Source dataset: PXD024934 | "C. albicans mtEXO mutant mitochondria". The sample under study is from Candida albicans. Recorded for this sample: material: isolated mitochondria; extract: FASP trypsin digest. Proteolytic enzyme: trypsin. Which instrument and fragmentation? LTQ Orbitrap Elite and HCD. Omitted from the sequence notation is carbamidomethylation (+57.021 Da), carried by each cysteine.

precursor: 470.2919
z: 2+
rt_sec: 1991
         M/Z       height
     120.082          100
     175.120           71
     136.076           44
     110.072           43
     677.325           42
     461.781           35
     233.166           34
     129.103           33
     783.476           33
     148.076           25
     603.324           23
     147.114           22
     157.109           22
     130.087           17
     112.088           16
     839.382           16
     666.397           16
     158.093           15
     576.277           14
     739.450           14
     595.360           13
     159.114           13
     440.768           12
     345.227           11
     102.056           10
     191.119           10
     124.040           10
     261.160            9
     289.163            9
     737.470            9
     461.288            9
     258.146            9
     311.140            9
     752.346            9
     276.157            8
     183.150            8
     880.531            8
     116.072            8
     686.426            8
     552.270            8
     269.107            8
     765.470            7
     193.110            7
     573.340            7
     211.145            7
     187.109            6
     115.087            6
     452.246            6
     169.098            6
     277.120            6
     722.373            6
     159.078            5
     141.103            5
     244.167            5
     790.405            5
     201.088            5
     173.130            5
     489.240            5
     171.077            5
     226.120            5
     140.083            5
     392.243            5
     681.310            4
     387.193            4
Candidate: RPLVEAVR - confident
Formula: C41H74N14O11; Matched intensity: 30%; Bond coverage: 6 of 7; Precursor neutral mass: 938.569 Da; Order not shown by the fragments: V4-E5
Marked peaks: imm(E) 102.06, imm(R-NH3) 112.09, y1-H2O 157.11, y1-NH3 158.09, y1 175.12, y3 345.23, y7^2 392.24, parent-H2O^2 461.29, parent-NH3^2 461.78, y5 573.34, b5 595.36, b6 666.40, y6 686.43, a7 737.47, b7 765.47, y7 783.48
Likely co-fragmented peptide: VSAEFEEK/2 at m/z 469.73, with y1 147.11, b2 187.11, b3 258.15, y2 276.16, b4 387.19, y4 552.27, y5 681.31, y6 752.35, y7 839.38